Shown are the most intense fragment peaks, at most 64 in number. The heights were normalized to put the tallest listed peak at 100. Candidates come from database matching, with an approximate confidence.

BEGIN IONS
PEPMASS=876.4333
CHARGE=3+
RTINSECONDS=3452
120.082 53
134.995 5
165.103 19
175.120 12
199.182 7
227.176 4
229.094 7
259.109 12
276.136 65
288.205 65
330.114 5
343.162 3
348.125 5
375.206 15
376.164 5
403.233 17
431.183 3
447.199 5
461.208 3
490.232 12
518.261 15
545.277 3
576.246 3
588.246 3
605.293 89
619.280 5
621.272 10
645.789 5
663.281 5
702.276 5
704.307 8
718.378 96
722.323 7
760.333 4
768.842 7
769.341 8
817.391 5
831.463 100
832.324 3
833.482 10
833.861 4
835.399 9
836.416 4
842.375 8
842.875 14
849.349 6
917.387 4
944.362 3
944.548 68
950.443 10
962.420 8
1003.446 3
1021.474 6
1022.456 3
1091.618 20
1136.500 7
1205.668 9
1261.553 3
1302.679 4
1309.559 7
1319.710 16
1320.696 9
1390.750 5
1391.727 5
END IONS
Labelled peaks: 175.120 is y1 +R; 288.205 is y2 +L; 403.233 is y3 +D; 518.261 is y4 +D; 605.293 is y5 +S; 718.378 is y6 +I; 831.463 is y7 +L; 944.548 is y8 +L; 1091.618 is y9 +F; 1205.668 is y10 +N; 1319.710 is y11 +N; 1390.750 is y12 +A; 276.136 is b2 +FQ; 375.206 is b3 +V; 490.232 is b4 +D; 621.272 is b5 +M; 722.323 is b6 +T; 950.443 is b8 +LD; 1021.474 is b9 +A; 1136.500 is b10 +D; 1302.679 is y11-NH3; 259.109 is b2-NH3; 704.307 is b6-H2O; 817.391 is b7-H2O; 199.182 is int LL-CO; 227.176 is int LL; 229.094 is int NN; 330.114 is int DMT-H2O; 343.162 is int QVD; 348.125 is int DMT; 376.164 is int NNF; 431.183 is int ISDD; 447.199 is int ANNF; 461.208 is int DMTL; 120.082 is imm. F
Best candidate: FQVDMTLDADTANNFLLISDDLR (fair, 70%) or FQVDMTLDAN[Deamidated]TANNFLLISDDLR (speculative, 20%)
Different peptides fit this precursor.

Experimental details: Sample origin: Homo sapiens. The digesting enzyme was trypsin. Fragmented using HCD.